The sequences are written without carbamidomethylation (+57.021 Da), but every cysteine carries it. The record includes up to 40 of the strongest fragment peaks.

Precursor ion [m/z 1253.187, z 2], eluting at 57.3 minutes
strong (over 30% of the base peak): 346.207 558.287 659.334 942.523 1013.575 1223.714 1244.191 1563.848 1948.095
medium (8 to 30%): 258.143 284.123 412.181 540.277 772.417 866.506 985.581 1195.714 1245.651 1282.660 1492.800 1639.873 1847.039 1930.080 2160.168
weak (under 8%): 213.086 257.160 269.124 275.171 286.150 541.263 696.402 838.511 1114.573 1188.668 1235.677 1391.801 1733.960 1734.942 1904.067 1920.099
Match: ERPISLGIFPLPAGDGLLTPDAQK
Confidence: 0.99
Mods: none; Formula: C114H185N29O34; Theoretical neutral mass: 2504.3639 Da; Explained intensity: 97%; Cleavages seen: 13 of 23; From protein: C-Jun-amino-terminal kinase-interacting protein 4 (SPAG9, O60271); Taxon: Homo sapiens; Order not shown by the fragments: P3-L6, G7-I8, P10-L11, P12-A13, G14-D15, G16-L17, P20-D21, Q23-K24
Peak identities: 213.086 (int. PD), 257.160 (y2-H2O), 258.143 (y2-NH3), 269.124 (b2-NH3), 275.171 (y2), 284.123 (int. PDA), 286.150 (b2), 346.207 (y3), 412.181 (int. PDAQ), 540.277 (y5-H2O), 541.263 (y5-NH3), 558.287 (y5), 659.334 (y6), 696.402 (b6), 772.417 (y7), 838.511 (a8), 866.506 (b8), 942.523 (y9), 985.581 (a9), 1013.575 (b9), 1114.573 (y11), 1188.668 (y23++), 1195.714 (a11), 1223.714 (b11), 1244.191 (precursor-H2O++), 1282.660 (y13), 1391.801 (b13), 1492.800 (y15), 1563.848 (b15), 1639.873 (y16), 1733.960 (b17), 1734.942 (y17-H2O), 1847.039 (b18), 1920.099 (a19), 1930.080 (b19-H2O), 1948.095 (b19), 2160.168 (b21)

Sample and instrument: Sample: Homo sapiens. Proteolysis was carried out with trypsin. The experiment used HCD for fragmentation.